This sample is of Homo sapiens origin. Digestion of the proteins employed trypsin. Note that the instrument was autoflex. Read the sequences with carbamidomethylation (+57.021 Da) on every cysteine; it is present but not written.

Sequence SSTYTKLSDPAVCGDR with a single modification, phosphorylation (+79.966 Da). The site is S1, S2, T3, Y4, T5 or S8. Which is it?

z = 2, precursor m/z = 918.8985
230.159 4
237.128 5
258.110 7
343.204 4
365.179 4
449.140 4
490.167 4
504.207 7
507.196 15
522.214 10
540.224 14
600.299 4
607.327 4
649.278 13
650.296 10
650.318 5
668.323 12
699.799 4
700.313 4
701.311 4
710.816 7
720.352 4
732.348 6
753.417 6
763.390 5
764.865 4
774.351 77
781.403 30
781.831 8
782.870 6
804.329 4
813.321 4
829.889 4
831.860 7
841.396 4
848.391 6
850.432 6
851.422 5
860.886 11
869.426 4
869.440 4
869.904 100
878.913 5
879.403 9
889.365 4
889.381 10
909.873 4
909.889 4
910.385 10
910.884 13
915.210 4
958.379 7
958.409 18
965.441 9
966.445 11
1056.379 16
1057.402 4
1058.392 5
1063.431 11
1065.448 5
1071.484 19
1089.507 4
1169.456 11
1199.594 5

Site = S8; peptide = SSTYTKLS[+79.9663]DPAVCGDR. Ion(s) b5 at 540.224, b7 at 781.403 and y9 at 1056.379: match for S8, no match for T5. Checked against b5 at 540.224, b7 at 781.403 and y9 at 1056.379: S8 fits, no fit for Y4. The fragment evidence, b5 at 540.224, b7 at 781.403 and y9 at 1056.379, agrees with S8 but not with T3.

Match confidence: secure, 99%
Assignments:
| m/z | ion |
|---|---|
| 507.196 | y4 |
| 774.351 | y7 +PAV |
| 889.381 | y8 +D |
| 1056.379 | y9 +S[+79.9663] |
| 1169.456 | y10 +L |
| 649.278 | y11^2 +K |
| 699.799 | y12^2 +T |
| 831.860 | y14^2 +TY |
| 540.224 | b5 |
| 668.323 | b6 +K |
| 781.403 | b7 +L |
| 1063.431 | b9 +S[+79.9663]D |
| 490.167 | y4-17 |
| 958.409 | y9-98 |
| 1071.484 | y10-98 |
| 1199.594 | y11-98 |
| 600.299 | y11-98^2 |
| 732.348 | y13-98^2 |
| 782.870 | y14-98^2 |
| 258.110 | b3-18 |
| 522.214 | b5-18 |
| 650.318 | b6-18 |
| 763.390 | b7-18 |
| 850.432 | b8-98 |
| 965.441 | b9-98 |
| 869.904 | p-98^2 |
| 909.889 | p-18^2 |
| 910.385 | p-17^2 |
| 910.884 | p-17^2 iso1 |